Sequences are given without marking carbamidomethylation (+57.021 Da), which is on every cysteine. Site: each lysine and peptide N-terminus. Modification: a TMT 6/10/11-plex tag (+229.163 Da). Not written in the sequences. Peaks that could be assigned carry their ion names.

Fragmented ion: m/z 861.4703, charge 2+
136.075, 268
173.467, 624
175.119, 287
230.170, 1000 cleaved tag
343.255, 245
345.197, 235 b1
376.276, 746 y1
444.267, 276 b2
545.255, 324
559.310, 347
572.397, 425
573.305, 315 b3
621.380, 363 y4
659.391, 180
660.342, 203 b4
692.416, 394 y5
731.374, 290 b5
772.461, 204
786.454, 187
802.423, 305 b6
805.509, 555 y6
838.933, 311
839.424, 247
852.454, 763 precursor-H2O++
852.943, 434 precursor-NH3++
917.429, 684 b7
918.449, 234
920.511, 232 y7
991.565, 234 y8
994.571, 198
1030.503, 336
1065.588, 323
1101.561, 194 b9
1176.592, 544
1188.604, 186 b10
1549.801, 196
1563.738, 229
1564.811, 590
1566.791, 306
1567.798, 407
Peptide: DVESAADLASASK 99%
Modifications: only the fixed ones; Monoisotopic mass: 1720.9249 Da; Matched intensity: 51%; Bonds covered: 11 of 12; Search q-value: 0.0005; Protein match: Uncharacterized protein (CHLRE_11g481500v5, A0A2K3D8R8); Protein positions: 70-82; Precursor neutral mass: 1720.926 Da; Residues whose order the peaks leave open: A11-S12

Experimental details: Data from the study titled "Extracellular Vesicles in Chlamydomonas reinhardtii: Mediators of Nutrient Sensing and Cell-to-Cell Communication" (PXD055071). The sample material stems from Chlamydomonas reinhardtii. The protein sample was treated with trypsin for digestion. Setup: Orbitrap Fusion, HCD.